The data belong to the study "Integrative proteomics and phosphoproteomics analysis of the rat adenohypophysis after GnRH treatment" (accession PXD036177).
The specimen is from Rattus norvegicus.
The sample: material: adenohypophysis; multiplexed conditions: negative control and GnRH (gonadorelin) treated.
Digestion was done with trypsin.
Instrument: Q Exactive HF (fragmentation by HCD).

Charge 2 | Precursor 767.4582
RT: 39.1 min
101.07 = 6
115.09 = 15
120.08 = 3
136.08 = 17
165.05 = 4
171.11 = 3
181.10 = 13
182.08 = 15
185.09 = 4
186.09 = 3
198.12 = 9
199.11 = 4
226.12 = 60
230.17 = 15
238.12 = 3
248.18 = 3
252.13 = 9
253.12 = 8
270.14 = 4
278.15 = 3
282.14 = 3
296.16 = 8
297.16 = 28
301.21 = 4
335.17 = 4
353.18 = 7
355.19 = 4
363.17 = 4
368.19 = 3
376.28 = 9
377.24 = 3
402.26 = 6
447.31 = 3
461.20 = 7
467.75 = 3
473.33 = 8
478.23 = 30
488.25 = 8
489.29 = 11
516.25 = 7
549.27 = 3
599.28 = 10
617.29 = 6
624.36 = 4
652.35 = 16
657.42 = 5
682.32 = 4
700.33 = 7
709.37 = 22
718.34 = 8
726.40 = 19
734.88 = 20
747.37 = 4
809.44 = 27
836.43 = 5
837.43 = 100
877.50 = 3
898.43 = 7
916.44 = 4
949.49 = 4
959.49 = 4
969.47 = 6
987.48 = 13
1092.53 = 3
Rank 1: [TMT6plex]-QYAALADVPK[TMT6plex]
How sure: 50%
Not ruled out: anything else (prob. 50%)
Peak annotations:
imm Q: 101.07
imm Y: 136.08
whole tag: 230.17
y1: 376.28
y2: 473.33